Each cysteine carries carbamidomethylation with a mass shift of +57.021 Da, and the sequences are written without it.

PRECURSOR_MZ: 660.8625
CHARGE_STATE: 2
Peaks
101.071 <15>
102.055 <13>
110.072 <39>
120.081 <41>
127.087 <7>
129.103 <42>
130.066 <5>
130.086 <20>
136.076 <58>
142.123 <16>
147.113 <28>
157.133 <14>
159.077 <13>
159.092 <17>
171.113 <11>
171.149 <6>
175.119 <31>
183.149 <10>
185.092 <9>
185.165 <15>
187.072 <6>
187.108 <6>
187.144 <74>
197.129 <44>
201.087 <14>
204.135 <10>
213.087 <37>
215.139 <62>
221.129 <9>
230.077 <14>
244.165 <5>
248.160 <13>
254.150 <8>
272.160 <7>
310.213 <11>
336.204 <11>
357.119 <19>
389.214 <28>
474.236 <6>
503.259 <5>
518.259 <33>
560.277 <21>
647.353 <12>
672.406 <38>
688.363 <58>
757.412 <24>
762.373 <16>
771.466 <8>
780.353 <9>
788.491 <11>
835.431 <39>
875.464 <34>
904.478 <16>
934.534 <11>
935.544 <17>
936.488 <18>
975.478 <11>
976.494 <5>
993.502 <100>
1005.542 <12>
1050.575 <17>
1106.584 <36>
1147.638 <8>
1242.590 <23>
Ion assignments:
y1 +K 147.11
y2 +G 204.14
y4 +NA 389.21
y5 +E 518.26
y7 +GI 688.36
y8 +F 835.43
y9 +T 936.49
y10 +G 993.50
y11 +I 1106.58
b2 +IT 215.14
y1-H2O 129.10
y1-NH3 130.09
y2-NH3 187.11
b2-H2O 197.13
b3-H2O 310.21
a2 187.14
int. GT 159.08
int. IG 171.11
int. TIG-H2O 254.15
int. TIG 272.16
imm(E) 102.06
imm(F) 120.08
Best candidate: ITIGTFGIENAGK (confidence 0.99)
Theoretical neutral mass: 1319.7085 Da | Precursor mass error: +1.5 ppm | Bonds covered: 9 of 12 | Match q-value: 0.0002 | Source protein: ADP-ribosylation factor, putative (Tb10.70.1880, Q38B80) | Position in protein: 76-88 | Protein's organism: Trypanosoma brucei | Order not fixed by the main ion series: I1-T2, G7-I8, N10-A11

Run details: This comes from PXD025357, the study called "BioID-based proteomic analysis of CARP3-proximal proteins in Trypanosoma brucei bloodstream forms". Origin (species): Trypanosoma brucei. Recorded for this sample: material: cells; time: bloodstream form. The digest was prepared with trypsin. The mass spectrometer used for acquisition was Q Exactive. Where isotope peaks gave a fragment's charge, it was converted to its singly charged m/z.